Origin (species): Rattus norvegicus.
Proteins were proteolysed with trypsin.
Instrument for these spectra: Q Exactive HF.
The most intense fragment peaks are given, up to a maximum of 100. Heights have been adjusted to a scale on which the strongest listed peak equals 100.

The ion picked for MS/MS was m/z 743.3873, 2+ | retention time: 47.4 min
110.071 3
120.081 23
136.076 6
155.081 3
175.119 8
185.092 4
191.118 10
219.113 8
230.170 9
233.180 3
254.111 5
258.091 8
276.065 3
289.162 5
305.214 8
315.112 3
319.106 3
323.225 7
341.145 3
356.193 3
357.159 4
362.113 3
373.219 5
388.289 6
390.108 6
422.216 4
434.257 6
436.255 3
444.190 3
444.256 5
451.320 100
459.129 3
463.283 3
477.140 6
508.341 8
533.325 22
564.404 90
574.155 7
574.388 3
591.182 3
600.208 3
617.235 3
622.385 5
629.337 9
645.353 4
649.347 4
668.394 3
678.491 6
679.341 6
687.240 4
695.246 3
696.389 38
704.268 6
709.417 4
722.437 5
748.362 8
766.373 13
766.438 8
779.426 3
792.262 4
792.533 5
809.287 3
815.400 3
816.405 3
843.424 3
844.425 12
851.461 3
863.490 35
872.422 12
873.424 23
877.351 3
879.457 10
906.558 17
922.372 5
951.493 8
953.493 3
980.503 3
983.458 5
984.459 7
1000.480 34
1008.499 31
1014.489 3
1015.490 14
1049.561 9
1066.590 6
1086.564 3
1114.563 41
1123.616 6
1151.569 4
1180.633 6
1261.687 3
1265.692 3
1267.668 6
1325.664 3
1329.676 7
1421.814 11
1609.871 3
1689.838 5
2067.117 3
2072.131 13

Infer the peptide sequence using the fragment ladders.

The precursor has m/z 743.3873 and charge 2+, which gives a neutral mass of 1484.760 Da.

Start at 19.018 (water plus a proton) and follow the y series from the C-terminus:
y1 451.320: +432.302 = K(+304.21)
y2 564.404: +113.084 = L/I
y? 906.558: +342.154 = a gap that this step does not resolve
y? 1066.590: +160.032 = C(+57.02)
y? 1123.616: +57.026 = G
y? 1180.633: +57.017 = G
y? 1267.668: +87.035 = S
Whole peptide (MH+) minus the last y ion: 218.10 = tentatively A + F, order unknown

b ladder from the N-terminus, baseline proton = 1.007:
b2 219.113: +218.106 = tentatively A + F, order unknown
b? 695.246: +476.133 = a gap that this step does not resolve
b? 809.287: +114.041 = N
b? 922.372: +113.085 = L/I
Between the last b ion and the whole peptide (MH+ - H2O): 545.38 = tentatively K(+304.21) + L/I, order unknown

Given the precursor mass, the b ion at 695.246 and the y ion at 906.558 break bonds that are 115.03 apart: D

The steps fix (218.106 Da)SGGC(+57.02)DNLLK(+304.21), where a mass stands for residues that they leave open. Mass does not tell L from I, so L stands for either.

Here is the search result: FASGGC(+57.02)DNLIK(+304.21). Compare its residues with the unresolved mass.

218.106 Da is FA, whose residues add up to 218.106.
The whole peptide comes to 1484.762 Da, against 1484.760 measured.

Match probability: 0.99
Fragment matches: 120.081: F immonium | 191.118: a2 | 219.113: b2 | 305.214: whole tag | 362.113: int SGGC(+57.02) | 390.108: int C(+57.02)DN | 451.320: y1 | 564.404: y2 | 695.246: b7 | 792.262: b8-NH3 | 809.287: b8 | 906.558: y5 | 922.372: b9 | 1049.561: y6-NH3 | 1066.590: y6 | 1123.616: y7 | 1180.633: y8 | 1267.668: y9